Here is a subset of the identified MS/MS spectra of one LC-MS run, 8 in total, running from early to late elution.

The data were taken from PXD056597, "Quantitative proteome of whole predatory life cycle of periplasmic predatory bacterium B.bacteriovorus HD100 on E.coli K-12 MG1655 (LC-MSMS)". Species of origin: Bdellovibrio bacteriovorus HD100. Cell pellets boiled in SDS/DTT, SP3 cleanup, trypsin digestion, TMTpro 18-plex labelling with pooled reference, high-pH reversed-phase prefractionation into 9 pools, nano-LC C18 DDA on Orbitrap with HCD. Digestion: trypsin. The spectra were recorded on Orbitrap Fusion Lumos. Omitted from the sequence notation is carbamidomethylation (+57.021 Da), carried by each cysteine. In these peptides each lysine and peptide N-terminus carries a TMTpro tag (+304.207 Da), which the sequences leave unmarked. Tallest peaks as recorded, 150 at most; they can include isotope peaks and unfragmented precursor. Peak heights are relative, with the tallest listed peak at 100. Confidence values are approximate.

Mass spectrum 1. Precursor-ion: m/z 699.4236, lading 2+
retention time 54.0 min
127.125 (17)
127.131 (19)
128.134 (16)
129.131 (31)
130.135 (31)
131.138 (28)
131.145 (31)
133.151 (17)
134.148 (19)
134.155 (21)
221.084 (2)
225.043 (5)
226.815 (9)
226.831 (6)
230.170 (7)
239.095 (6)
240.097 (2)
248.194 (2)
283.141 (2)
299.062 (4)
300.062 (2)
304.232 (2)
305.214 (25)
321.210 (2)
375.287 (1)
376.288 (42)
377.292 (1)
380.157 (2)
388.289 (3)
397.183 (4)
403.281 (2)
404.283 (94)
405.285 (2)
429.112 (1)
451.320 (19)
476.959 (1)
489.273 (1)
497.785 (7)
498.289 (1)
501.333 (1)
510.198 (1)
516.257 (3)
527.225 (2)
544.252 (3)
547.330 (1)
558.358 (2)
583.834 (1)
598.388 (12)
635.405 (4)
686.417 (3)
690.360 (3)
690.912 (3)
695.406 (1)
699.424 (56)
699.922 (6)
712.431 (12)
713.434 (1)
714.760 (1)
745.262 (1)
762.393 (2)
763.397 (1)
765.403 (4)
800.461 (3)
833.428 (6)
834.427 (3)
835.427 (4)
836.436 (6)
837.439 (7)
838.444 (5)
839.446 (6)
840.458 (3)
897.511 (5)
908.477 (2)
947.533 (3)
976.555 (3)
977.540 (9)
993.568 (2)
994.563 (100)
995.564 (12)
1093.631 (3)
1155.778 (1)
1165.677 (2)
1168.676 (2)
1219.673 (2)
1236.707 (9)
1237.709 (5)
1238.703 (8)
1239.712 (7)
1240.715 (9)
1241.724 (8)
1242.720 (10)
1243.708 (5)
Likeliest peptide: VPGQNFK (99%)
Explained intensity: 76%
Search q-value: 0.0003
From protein: arsenite-transporting ATPase (Bd3762, Q6MH03)
Ions assigned: 127.13 is tag reporter, 127.13 is tag reporter, 128.13 is tag reporter, 129.13 is tag reporter, 130.14 is tag reporter, 131.14 is tag reporter, 131.15 is tag reporter, 133.15 is tag reporter, 134.15 is tag reporter, 134.16 is tag reporter, 283.14 is internal-PGQ, 305.21 is tag ion, 376.29 is a_1, 377.29 is a_1 13C, 397.18 is internal-PGQN, 404.28 is b_1, 405.29 is b_1 13C, 451.32 is y_1, 489.27 is y_6-17(2+), 497.79 is y_6(2+), 498.29 is y_6(2+) 13C, 501.33 is b_2, 544.25 is internal-PGQNF, 558.36 is b_3, 598.39 is y_2, 686.42 is b_4, 690.91 is precursor-17(2+), 695.41 is y_3-17, 699.42 is precursor(2+), 699.92 is precursor(2+) 13C, 712.43 is y_3, 713.43 is y_3 13C, 800.46 is b_5, 897.51 is y_5, 947.53 is b_6, 977.54 is y_6-17, 994.56 is y_6, 995.56 is y_6 13C

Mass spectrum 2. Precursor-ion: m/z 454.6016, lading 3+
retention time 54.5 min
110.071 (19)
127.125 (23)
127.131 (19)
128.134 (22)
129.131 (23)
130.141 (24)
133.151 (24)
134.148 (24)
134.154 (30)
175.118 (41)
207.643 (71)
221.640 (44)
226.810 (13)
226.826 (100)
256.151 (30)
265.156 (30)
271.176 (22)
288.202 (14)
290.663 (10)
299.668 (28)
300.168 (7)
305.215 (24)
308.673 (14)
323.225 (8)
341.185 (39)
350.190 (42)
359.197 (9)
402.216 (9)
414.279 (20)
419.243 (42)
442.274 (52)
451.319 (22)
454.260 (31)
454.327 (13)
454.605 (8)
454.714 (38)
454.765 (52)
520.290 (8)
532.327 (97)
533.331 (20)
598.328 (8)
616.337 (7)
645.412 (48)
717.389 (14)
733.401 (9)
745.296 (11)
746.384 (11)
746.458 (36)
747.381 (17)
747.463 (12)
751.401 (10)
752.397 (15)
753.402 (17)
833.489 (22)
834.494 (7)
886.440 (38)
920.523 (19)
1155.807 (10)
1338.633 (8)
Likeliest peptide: HSSTILMIR (99%)
Explained intensity: 63%
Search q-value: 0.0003
From protein: Beta sliding clamp (dnaN, Q6MRS0)
Ions assigned: 110.07 is Imm-H, 127.13 is tag reporter, 127.13 is tag reporter, 128.13 is tag reporter, 129.13 is tag reporter, 130.14 is tag reporter, 133.15 is tag reporter, 134.15 is tag reporter, 134.15 is tag reporter, 175.12 is y_1, 221.64 is b_1(2+), 256.15 is b_2-18(2+), 265.16 is b_2(2+), 271.18 is y_2-17, 288.20 is y_2, 299.67 is b_3-18(2+), 300.17 is b_3-18(2+) 13C, 305.22 is tag ion, 308.67 is b_3(2+), 350.19 is b_4-18(2+), 359.20 is b_4(2+), 402.22 is y_3-17, 414.28 is a_1, 419.24 is y_3, 442.27 is b_1, 454.61 is precursor(3+), 532.33 is y_4, 533.33 is y_4 13C, 598.33 is b_3-18, 616.34 is b_3, 645.41 is y_5, 717.39 is b_4, 746.46 is y_6, 747.46 is y_6 13C, 833.49 is y_7, 834.49 is y_7 13C, 920.52 is y_8

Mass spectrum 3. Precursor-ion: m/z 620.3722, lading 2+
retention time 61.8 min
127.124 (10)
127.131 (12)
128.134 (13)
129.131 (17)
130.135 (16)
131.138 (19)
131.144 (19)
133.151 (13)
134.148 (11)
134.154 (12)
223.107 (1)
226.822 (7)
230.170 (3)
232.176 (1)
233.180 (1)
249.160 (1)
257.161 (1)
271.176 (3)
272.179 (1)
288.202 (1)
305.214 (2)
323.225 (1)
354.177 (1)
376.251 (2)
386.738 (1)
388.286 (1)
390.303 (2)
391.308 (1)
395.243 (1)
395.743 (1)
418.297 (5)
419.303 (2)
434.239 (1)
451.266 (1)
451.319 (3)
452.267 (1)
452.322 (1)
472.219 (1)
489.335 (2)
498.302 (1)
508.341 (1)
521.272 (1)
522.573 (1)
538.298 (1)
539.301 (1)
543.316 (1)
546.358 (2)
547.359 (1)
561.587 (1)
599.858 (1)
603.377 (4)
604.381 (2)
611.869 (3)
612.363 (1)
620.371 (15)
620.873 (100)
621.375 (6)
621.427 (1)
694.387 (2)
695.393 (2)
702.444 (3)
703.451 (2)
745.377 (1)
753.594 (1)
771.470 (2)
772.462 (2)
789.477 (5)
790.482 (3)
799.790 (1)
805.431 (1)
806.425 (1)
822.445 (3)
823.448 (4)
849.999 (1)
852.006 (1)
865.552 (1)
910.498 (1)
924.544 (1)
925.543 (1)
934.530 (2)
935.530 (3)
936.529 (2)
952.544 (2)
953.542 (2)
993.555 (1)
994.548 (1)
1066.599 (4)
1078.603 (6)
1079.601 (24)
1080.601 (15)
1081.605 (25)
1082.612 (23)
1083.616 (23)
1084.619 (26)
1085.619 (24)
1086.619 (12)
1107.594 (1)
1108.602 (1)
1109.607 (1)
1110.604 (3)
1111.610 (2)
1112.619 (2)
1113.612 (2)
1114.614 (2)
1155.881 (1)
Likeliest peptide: LQGVSYLR (99%)
Explained intensity: 38%
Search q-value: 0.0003
From protein: histidine kinase (Bd3750, Q6MH15)
Ions assigned: 127.12 is tag reporter, 127.13 is tag reporter, 128.13 is tag reporter, 129.13 is tag reporter, 130.14 is tag reporter, 131.14 is tag reporter, 131.14 is tag reporter, 133.15 is tag reporter, 134.15 is tag reporter, 134.15 is tag reporter, 271.18 is y_2-17, 272.18 is y_2-17 13C, 288.20 is y_2, 305.21 is tag ion, 390.30 is a_1, 391.31 is a_1 13C, 418.30 is b_1, 419.30 is b_1 13C, 434.24 is y_3-17, 451.27 is y_3, 452.27 is y_3 13C, 521.27 is y_4-17, 538.30 is y_4, 539.30 is y_4 13C, 546.36 is b_2, 547.36 is b_2 13C, 603.38 is b_3, 604.38 is b_3 13C, 620.37 is precursor(2+), 694.39 is y_6, 695.39 is y_6 13C, 702.44 is b_4, 703.45 is b_4 13C, 771.47 is b_5-18, 789.48 is b_5, 790.48 is b_5 13C, 822.45 is y_7, 924.54 is a_6, 934.53 is b_6-18, 952.54 is b_6, 953.54 is b_6 13C

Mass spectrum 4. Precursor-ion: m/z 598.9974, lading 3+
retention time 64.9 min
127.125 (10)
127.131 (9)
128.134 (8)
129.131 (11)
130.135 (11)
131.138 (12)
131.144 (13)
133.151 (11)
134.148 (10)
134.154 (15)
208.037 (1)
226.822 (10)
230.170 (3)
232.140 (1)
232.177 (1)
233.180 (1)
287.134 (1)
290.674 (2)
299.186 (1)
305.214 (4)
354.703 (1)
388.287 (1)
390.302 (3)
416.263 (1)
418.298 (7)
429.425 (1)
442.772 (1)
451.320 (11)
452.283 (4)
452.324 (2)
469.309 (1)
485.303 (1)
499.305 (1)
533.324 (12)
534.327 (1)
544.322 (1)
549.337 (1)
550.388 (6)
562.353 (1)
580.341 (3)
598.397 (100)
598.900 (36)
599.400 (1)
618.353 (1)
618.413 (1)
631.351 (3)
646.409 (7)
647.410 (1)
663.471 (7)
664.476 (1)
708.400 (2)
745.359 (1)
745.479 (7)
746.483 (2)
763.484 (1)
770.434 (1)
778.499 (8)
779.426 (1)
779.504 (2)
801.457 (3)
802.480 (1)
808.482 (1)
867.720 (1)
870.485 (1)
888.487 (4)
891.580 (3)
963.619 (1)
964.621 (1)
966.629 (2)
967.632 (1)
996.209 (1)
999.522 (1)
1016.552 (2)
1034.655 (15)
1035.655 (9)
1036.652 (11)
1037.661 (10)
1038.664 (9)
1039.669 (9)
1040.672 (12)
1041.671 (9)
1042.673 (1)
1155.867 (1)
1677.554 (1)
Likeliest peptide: FQQAQSGLSQALGR (90%)
Explained intensity: 29%
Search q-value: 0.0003
From protein: Probable lipoprotein (lemA, Q6MNN7)
Ions assigned: 127.13 is tag reporter, 127.13 is tag reporter, 128.13 is tag reporter, 129.13 is tag reporter, 130.14 is tag reporter, 131.14 is tag reporter, 131.14 is tag reporter, 133.15 is tag reporter, 134.15 is tag reporter, 134.15 is tag reporter, 232.14 is y_2, 305.21 is tag ion, 416.26 is y_4, 452.28 is b_1, 544.32 is y_5, 580.34 is b_2, 631.35 is y_6, 708.40 is b_3, 779.43 is b_4, 801.46 is y_8, 870.49 is y_9-18, 888.49 is y_9, 999.52 is y_10-17, 1016.55 is y_10

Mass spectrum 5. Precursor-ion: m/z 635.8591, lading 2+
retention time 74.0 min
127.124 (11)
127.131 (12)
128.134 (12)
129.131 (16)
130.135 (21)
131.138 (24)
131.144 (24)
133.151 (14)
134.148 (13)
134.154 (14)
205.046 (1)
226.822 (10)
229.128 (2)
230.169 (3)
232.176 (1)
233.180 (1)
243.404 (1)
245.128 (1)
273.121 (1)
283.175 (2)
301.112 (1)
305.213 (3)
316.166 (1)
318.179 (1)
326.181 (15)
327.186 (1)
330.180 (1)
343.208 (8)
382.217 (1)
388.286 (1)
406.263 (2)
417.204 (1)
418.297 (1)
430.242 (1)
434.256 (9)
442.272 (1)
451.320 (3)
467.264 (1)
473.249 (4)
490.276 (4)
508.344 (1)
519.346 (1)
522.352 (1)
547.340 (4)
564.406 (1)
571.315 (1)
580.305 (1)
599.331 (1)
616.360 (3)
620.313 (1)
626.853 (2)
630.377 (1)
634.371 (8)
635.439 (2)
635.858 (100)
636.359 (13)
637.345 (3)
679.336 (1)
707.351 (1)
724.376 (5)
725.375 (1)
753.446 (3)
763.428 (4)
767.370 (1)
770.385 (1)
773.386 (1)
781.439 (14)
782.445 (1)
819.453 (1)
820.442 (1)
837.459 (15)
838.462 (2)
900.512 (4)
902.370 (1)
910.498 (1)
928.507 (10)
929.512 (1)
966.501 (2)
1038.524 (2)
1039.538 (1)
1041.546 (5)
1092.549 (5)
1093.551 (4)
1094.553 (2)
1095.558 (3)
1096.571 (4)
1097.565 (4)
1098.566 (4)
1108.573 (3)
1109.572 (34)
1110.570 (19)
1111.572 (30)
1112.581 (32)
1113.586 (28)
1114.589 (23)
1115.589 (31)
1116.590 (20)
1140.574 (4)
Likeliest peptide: EISFFPAR (98%)
Explained intensity: 56%
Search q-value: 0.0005
From protein: Aconitate hydratase (acnA, Q6MIH9)
Ions assigned: 127.12 is tag reporter, 127.13 is tag reporter, 128.13 is tag reporter, 129.13 is tag reporter, 130.14 is tag reporter, 131.14 is tag reporter, 131.14 is tag reporter, 133.15 is tag reporter, 134.15 is tag reporter, 134.15 is tag reporter, 229.13 is y_2-17, 305.21 is tag ion, 316.17 is internal-FPA, 326.18 is y_3-17, 327.19 is y_3-17 13C, 343.21 is y_3, 406.26 is a_1, 434.26 is b_1, 473.25 is y_4-17, 490.28 is y_4, 519.35 is a_2, 547.34 is b_2, 616.36 is b_3-18, 620.31 is y_5-17, 626.85 is precursor-18(2+), 635.86 is precursor(2+), 636.36 is precursor(2+) 13C, 707.35 is y_6-17, 724.38 is y_6, 725.38 is y_6 13C, 753.45 is a_4, 763.43 is b_4-18, 781.44 is b_4, 782.45 is b_4 13C, 819.45 is y_7-18, 837.46 is y_7, 838.46 is y_7 13C, 900.51 is a_5, 910.50 is b_5-18, 928.51 is b_5, 929.51 is b_5 13C

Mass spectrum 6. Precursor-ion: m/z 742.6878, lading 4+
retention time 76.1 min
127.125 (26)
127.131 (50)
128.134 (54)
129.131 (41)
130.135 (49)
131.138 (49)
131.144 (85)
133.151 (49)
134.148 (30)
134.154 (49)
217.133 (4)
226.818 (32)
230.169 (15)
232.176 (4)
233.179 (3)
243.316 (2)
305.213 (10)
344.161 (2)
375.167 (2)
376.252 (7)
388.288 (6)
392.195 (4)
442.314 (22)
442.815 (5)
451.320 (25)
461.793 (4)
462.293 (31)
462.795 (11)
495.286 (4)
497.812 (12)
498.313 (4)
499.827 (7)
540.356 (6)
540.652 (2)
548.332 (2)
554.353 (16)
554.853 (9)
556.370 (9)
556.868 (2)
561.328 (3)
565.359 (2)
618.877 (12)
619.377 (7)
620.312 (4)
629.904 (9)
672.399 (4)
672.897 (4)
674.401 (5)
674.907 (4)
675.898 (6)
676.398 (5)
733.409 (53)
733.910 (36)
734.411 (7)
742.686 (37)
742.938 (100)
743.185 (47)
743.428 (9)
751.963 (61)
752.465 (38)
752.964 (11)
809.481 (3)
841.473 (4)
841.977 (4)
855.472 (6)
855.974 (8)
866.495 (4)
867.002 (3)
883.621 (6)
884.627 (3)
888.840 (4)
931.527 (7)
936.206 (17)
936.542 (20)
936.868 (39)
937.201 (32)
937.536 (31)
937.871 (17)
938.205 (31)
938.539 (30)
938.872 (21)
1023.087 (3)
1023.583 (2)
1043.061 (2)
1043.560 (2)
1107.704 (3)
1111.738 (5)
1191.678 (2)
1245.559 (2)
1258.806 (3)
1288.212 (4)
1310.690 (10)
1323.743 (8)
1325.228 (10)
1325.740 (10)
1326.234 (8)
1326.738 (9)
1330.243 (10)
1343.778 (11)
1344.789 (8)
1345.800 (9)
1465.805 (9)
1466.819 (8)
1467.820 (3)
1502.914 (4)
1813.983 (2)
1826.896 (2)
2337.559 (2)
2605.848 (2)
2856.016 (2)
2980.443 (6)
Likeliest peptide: AKDALENDPFFLDKK (99%)
Explained intensity: 70%
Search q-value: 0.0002
From protein: DNA topoisomerase (ATP-hydrolyzing) (top6A, Q6MJB7)
Ions assigned: 127.13 is tag reporter, 127.13 is tag reporter, 128.13 is tag reporter, 129.13 is tag reporter, 130.14 is tag reporter, 131.14 is tag reporter, 131.14 is tag reporter, 133.15 is tag reporter, 134.15 is tag reporter, 134.15 is tag reporter, 305.21 is tag ion, 376.25 is b_1, 392.20 is internal-PFF, 442.31 is y_2(2+), 442.82 is y_2(2+) 13C, 451.32 is y_1, 462.29 is b_3(2+), 462.80 is b_3(2+) 13C, 497.81 is b_4(2+), 498.31 is b_4(2+) 13C, 499.83 is y_3(2+), 554.35 is b_5(2+), 554.85 is b_5(2+) 13C, 556.37 is y_4(2+), 556.87 is y_4(2+) 13C, 618.88 is b_6(2+), 619.38 is internal-KDA, 629.90 is y_5(2+), 675.90 is b_7(2+), 676.40 is b_7(2+) 13C, 733.41 is b_8(2+), 733.91 is b_8(2+) 13C, 734.41 is b_8(2+) 13C2, 742.69 is precursor(4+), 742.94 is precursor(4+) 13C, 743.19 is precursor(4+) 13C2, 751.96 is y_7(2+), 752.47 is y_7(2+) 13C, 752.96 is y_7(2+) 13C2, 809.48 is y_8(2+), 855.47 is b_10(2+), 855.97 is b_10(2+) 13C, 866.50 is y_9(2+), 867.00 is y_9(2+) 13C, 883.62 is y_2, 884.63 is y_2 13C, 1023.09 is y_12(2+), 1023.58 is y_12(2+) 13C, 1043.06 is b_13(2+), 1043.56 is b_13(2+) 13C, 1107.70 is b_5, 1111.74 is y_4, 1258.81 is y_5, 1465.81 is b_8, 1466.82 is b_8 13C, 1467.82 is b_8 13C2, 1502.91 is y_7

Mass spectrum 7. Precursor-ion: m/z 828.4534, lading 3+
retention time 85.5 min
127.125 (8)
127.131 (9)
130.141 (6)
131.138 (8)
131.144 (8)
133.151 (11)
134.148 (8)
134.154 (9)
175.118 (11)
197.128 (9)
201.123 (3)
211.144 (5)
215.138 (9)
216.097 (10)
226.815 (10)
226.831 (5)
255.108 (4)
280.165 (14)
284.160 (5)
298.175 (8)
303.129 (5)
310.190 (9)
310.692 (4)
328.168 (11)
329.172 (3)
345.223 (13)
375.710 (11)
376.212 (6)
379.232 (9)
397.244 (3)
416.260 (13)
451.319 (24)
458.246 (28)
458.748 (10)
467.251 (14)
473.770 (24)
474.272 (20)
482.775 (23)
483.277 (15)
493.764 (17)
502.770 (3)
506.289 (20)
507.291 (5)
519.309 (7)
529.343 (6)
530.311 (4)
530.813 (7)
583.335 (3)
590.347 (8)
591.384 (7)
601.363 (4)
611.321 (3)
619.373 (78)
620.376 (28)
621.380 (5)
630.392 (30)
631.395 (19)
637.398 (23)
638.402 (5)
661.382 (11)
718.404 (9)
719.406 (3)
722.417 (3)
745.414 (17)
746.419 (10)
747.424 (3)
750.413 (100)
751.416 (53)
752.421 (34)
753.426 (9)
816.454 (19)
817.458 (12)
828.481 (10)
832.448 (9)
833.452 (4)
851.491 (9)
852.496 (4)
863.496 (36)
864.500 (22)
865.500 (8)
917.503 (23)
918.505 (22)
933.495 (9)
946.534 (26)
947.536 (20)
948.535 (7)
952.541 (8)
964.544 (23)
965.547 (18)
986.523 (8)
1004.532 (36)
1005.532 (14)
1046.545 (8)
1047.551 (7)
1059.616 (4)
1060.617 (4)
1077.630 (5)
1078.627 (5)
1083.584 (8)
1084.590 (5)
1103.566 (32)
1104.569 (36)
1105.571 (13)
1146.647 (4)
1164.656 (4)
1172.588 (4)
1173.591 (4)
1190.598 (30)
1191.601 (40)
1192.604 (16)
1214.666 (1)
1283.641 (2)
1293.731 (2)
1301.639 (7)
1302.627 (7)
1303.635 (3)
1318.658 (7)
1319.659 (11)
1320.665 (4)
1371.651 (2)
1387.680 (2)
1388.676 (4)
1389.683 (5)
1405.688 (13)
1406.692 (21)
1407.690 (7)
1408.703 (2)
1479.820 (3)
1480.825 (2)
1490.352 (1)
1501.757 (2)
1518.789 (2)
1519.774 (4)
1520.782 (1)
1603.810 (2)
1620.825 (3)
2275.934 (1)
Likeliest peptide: VDAAGNTAPLSVMTVDWK (99%)
Explained intensity: 17%
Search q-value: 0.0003
From protein: Uncharacterized protein (Bd2436, Q6MKF8)
Ions assigned: 127.13 is tag reporter, 127.13 is tag reporter, 130.14 is tag reporter, 131.14 is tag reporter, 131.14 is tag reporter, 133.15 is tag reporter, 134.15 is tag reporter, 134.15 is tag reporter, 451.32 is y_1, 519.31 is b_2, 590.35 is b_3, 637.40 is y_2, 638.40 is y_2 13C, 661.38 is b_4, 718.40 is b_5, 719.41 is b_5 13C, 832.45 is b_6, 833.45 is b_6 13C, 851.49 is y_4, 852.50 is y_4 13C, 933.50 is b_7, 952.54 is y_5, 986.52 is b_8-18, 1004.53 is b_8, 1005.53 is b_8 13C, 1083.58 is y_6, 1084.59 is y_6 13C, 1214.67 is b_10, 1479.82 is y_10, 1480.83 is y_10 13C

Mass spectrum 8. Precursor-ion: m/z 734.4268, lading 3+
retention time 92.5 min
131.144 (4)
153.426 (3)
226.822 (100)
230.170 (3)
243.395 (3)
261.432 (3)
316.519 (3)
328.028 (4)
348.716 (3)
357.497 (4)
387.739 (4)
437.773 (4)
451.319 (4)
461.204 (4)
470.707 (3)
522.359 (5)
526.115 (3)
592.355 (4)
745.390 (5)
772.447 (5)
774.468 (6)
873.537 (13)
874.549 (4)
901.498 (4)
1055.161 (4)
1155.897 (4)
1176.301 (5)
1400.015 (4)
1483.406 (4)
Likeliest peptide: LVQEVINTVEYSAK (90%)
Explained intensity: 22%
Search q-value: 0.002
From protein: Sensory/regulatory protein RpfC (Bd3430, Q6MHV5)
Ions assigned: 131.14 is tag reporter, 451.32 is y_1, 522.36 is y_2, 592.36 is y_3-17, 772.45 is y_4, 774.47 is b_4, 873.54 is b_5, 874.55 is b_5 13C, 901.50 is y_5